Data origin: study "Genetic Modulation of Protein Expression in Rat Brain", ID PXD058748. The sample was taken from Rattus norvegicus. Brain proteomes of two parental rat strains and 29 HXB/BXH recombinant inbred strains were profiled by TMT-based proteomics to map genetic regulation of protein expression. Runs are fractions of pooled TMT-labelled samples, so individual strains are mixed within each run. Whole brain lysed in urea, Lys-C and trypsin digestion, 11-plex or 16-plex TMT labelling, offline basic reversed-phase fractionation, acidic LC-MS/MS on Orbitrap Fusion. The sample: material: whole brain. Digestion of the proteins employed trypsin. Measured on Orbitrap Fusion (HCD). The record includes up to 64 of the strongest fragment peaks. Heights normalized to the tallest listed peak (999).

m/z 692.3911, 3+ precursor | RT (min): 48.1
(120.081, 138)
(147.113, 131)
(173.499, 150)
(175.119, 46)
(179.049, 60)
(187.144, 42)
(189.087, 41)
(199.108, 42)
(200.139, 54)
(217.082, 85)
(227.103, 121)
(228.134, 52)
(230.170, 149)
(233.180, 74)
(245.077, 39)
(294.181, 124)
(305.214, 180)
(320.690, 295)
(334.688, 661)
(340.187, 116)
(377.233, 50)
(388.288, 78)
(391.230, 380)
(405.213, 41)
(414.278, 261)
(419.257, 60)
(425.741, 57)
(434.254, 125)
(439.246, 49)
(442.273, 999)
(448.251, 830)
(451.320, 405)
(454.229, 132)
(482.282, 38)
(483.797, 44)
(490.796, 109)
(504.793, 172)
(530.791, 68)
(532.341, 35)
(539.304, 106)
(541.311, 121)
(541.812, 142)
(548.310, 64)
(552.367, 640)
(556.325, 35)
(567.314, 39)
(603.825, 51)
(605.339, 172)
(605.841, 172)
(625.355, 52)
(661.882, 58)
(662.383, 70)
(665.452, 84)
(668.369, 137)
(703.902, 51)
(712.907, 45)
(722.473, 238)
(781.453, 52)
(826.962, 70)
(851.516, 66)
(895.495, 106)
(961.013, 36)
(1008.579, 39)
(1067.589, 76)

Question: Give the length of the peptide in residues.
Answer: Its length is 13 residues.

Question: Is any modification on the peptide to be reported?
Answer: Yes, the peptide carries a TMTpro tag on the N-terminus and a TMTpro tag on K13.

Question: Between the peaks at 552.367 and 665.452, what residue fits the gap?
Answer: The gap equals 113.085 and corresponds to leucine or isoleucine (L/I), which has a residue mass of 113.084.

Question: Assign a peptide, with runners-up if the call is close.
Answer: [TMTpro]-HPELNISEEGITK[TMTpro] - confident, 99%

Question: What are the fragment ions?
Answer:
m/z 189.087: internal-SE-CO
m/z 199.108: internal-PE-CO
m/z 200.139: internal-LN-CO
m/z 217.082: internal-SE
m/z 227.103: internal-PE
m/z 228.134: internal-LN
m/z 305.214: intact tag
m/z 334.688: b3 2+
m/z 340.187: internal-PEL
m/z 391.230: b4 2+
m/z 414.278: a1
m/z 439.246: b5-H2O 2+
m/z 442.273: b1
m/z 448.251: b5 2+
m/z 451.320: y1
m/z 454.229: internal-PELN
m/z 504.793: b6 2+
m/z 539.304: b7-H2O 2+
m/z 548.310: b7 2+
m/z 552.367: y2
m/z 567.314: internal-PELNI
m/z 603.825: b8-H2O 2+
m/z 665.452: y3
m/z 668.369: b3
m/z 722.473: y4
m/z 781.453: b4
m/z 851.516: y5
m/z 895.495: b5
m/z 1008.579: b6
m/z 1067.589: y7

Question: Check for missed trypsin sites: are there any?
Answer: There are none.

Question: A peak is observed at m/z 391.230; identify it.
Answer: The ion observed at m/z 391.230 is b4 2+. It represents the first 4 residues (HPEL), charge 2+.

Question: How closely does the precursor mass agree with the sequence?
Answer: Theoretical m/z = 692.3925, thus error = -2.0 ppm.